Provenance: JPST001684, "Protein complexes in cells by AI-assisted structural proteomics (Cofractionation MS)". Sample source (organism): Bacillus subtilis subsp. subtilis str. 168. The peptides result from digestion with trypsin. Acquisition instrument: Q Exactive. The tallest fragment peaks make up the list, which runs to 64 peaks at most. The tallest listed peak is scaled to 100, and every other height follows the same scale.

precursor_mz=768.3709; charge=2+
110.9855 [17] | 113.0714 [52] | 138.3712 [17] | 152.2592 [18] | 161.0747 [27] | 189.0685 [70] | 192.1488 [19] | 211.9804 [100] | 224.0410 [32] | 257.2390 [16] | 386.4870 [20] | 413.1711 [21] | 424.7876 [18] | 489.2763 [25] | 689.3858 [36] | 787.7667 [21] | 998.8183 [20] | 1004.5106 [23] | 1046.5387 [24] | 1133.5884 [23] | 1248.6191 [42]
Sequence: GMVDSEDLSLNISR
How sure: 90%
Matched intensity: 39% | Bond coverage: 6 of 13 | Taxon: Bacillus subtilis | Observed mass: 1534.727 Da
Peak assignments: b(2) (189.0685) | y(11) (1248.6191) | y(6) (689.3858) | a(2) (161.0747) | y(4) (489.2763) | y(9) (1046.5387) | y(10) (1133.5884)